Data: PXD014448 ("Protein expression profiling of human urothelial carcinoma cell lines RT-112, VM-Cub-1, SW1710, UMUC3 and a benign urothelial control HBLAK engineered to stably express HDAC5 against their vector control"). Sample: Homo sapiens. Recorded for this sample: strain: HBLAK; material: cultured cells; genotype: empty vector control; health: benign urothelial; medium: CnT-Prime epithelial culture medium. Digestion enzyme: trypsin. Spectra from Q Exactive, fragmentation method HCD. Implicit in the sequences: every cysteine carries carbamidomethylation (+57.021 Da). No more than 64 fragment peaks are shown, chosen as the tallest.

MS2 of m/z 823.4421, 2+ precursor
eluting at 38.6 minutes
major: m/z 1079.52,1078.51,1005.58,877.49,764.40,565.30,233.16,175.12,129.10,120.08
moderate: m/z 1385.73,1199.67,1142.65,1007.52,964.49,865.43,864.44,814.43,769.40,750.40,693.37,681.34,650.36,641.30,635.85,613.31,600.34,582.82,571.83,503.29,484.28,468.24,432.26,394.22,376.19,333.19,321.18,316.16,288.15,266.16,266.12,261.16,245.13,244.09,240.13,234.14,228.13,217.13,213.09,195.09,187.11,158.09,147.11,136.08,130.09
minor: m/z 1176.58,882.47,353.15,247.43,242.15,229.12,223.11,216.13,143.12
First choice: FLDAGHKLNFAVASR
P(correct): 0.99
Share of listed intensity explained: 61%
Bonds covered: 12 of 14
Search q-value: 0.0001
Source protein: Protein disulfide-isomerase A3 (PDIA3, P30101)
Residues: 290-304
Organism: Homo sapiens
Precursor neutral mass: 1644.870 Da
Order not shown by the fragments: F1-L2, A13-S14
Labelled peaks: 120.08: imm F, 158.09: y1-NH3+, 175.12: y1+, 195.09: internal GH, 228.13: internal LN, 229.12: internal LD, 233.16: a2+, 242.15: internal AVA, 244.09: internal DAG, 245.13: y2-NH3+, 261.16: b2+, 266.12: internal AGH, 266.16: internal HK, 316.16: y3-NH3+, 333.19: y3+, 376.19: b3+, 394.22: internal AGHK, 432.26: y4+, 503.29: y5+, 571.83: y10++, 600.34: y11++, 613.31: a6+, 635.85: y12++, 641.30: b6+, 650.36: y6+, 693.37: y13++, 764.40: y7+, 769.40: b7+, 814.43: parent-H2O++, 877.49: y8+, 1005.58: y9+, 1142.65: y10+, 1199.67: y11+, 1385.73: y13+